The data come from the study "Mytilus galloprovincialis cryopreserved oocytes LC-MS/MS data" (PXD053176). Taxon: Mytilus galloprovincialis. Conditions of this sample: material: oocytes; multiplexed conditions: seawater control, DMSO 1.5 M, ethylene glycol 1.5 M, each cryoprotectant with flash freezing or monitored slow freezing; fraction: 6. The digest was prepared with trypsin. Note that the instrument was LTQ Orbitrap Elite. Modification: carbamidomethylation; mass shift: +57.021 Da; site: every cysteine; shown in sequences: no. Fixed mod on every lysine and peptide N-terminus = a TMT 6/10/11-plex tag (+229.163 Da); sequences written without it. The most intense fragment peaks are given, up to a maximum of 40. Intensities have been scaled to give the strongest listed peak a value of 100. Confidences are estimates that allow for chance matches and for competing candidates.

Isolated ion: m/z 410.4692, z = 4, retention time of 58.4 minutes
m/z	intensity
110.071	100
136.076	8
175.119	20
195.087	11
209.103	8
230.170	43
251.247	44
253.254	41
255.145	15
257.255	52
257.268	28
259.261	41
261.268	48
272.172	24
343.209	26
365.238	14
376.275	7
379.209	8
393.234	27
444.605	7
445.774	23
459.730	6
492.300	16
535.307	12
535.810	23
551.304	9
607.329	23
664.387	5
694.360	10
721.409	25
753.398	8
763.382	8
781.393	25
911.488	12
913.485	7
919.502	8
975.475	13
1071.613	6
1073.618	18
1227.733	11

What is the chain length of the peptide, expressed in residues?
13 residues.

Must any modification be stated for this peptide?
No modifications to list.

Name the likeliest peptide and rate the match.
{"YVDSSHGLAHAPR": "high"}

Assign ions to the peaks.
110.07 [imm. H] | 136.08 [imm. Y] | 175.12 [y1+] | 195.09 [internal-HG] | 209.10 [internal-AH] | 230.17 [intact tag] | 255.15 [y2-NH3+] | 272.17 [y2+] | 343.21 [y3+] | 365.24 [a1+] | 379.21 [internal-HGLA] | 393.23 [b1+] | 459.73 [b6++] | 492.30 [b2+] | 551.30 [y5+] | 607.33 [b3+] | 664.39 [y6+] | 694.36 [b4+] | 721.41 [y7+] | 753.40 [a5+] | 763.38 [b5-H2O+] | 781.39 [b5+] | 975.48 [b7+]